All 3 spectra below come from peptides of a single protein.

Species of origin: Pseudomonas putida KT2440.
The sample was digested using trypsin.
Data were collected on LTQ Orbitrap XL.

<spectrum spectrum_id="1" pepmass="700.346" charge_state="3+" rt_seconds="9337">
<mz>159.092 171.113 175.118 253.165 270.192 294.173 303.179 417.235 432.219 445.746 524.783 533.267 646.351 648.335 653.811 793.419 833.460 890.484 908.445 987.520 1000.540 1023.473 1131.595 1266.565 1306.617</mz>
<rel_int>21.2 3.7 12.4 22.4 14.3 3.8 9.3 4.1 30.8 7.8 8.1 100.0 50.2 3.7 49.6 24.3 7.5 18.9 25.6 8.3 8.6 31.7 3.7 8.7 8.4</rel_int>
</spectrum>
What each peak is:
175.118  y1
432.219  y4
533.267  y5
646.351  y6
793.419  y7
908.445  y8
1023.473  y9
1266.565  y11
270.192  b2
303.179  b5++
833.460  b7
417.235  b7++
890.484  b8
445.746  b8++
1306.617  b11
653.811  b11++
253.165  b2-NH3
294.173  b5-H2O++
159.092  imm(W)
Sequences that fit:
1) LRPHTVEGWDDFITGAER	high

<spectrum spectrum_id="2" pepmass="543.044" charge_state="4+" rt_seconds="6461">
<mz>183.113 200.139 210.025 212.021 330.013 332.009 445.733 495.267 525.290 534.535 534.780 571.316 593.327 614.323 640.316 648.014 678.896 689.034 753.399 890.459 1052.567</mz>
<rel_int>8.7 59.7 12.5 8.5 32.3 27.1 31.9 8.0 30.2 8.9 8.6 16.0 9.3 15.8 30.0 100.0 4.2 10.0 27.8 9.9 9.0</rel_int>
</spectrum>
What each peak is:
525.290  y5
640.316  y6
753.399  y7
890.459  y8
445.733  y8++
495.267  y9++
593.327  y11++
648.014  y18+++
200.139  a2
Sequences that fit:
1) NLTELREGAPVVHIDHGVGR	fairly high

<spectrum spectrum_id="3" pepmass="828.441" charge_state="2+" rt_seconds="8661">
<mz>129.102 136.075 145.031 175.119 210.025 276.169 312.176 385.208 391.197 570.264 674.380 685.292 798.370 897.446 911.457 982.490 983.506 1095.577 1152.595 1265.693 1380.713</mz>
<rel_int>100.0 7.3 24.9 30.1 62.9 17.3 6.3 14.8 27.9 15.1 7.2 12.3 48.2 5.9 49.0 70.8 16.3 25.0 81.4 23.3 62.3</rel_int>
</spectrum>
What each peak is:
175.119  y1
312.176  y2
570.264  y4
685.292  y5
798.370  y6
911.457  y7
982.490  y8
1095.577  y9
1152.595  y10
1265.693  y11
1380.713  y12
276.169  b2
391.197  b3
674.380  b6
Sequences that fit:
1) FKDLGLAIIDEEHR	high

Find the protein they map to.
Transcription-repair-coupling factor (mfd, Q88KZ1).

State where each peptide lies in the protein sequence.
LRPHTVEGWDDFITGAER (406-423), NLTELREGAPVVHIDHGVGR (475-494), FKDLGLAIIDEEHR (722-735).

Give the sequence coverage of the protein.
52/1149 residues (5%).